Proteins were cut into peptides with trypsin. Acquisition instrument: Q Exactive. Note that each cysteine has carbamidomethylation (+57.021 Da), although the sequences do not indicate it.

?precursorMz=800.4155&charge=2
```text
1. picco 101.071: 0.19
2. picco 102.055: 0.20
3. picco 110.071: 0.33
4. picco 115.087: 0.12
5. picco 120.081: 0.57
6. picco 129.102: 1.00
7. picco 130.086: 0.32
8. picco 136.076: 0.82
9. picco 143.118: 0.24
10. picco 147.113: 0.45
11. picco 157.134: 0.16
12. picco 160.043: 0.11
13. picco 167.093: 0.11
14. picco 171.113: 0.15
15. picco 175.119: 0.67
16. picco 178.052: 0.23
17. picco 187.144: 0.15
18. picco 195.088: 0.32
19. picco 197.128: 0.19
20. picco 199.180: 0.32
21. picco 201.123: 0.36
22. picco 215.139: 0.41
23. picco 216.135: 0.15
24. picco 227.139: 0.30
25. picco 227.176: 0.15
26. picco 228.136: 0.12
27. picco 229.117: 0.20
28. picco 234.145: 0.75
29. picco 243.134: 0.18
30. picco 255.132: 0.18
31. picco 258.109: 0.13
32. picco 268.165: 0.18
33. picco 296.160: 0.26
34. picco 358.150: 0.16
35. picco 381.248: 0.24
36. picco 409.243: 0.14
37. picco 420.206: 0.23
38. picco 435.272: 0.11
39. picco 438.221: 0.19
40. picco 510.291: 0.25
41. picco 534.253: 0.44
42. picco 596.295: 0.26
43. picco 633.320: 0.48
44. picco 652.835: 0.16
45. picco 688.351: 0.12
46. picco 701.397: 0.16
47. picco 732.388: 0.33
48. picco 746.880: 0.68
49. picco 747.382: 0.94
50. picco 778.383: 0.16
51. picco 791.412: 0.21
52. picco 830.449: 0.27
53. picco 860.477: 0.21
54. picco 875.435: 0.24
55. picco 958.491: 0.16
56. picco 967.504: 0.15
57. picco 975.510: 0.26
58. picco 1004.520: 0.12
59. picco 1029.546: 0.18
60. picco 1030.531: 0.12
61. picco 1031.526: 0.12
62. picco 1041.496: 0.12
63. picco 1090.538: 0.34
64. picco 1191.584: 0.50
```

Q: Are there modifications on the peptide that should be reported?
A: Yes, the peptide is modified: cyclisation to pyroglutamate on the N-terminus.

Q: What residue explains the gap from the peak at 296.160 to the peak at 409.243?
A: The two peaks differ by 113.083; this matches leucine or isoleucine (L/I), residue mass 113.084.

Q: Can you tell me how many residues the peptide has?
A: It contains 15 residues.

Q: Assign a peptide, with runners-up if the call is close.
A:
1) [Gln->pyro-Glu]-QLALTDDKVVNGESK (99%)

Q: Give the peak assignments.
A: [(101.071, "imm. Q"), (102.055, "imm. E"), (129.102, "y1-H2O"), (130.086, "y1-NH3"), (147.113, "y1"), (197.128, "a2"), (216.135, "y2-H2O"), (234.145, "y2"), (268.165, "a3"), (296.160, "b3"), (381.248, "a4"), (409.243, "b4"), (420.206, "y4"), (510.291, "b5"), (534.253, "y5"), (596.295, "y11(2+)"), (633.320, "y6"), (652.835, "y12(2+)"), (688.351, "y13(2+)"), (732.388, "y7"), (791.412, "prec-H2O(2+)"), (860.477, "y8"), (958.491, "y9-NH3"), (967.504, "b9"), (975.510, "y9"), (1090.538, "y10"), (1191.584, "y11")]

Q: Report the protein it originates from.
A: Acyl carrier protein (LOC104217858, A0A1U7VX09, Nicotiana sylvestris), residues 65 to 79; it is shared, with other genes numbering 1.

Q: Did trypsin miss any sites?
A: Yes; the enzyme missed 1, after K8.

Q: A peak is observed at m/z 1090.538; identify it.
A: Assignment for m/z 1090.538: y10, i.e. the last 10 residues (DDKVVNGESK), charge 1+.

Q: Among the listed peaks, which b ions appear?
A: b3, b4, b5 and b9.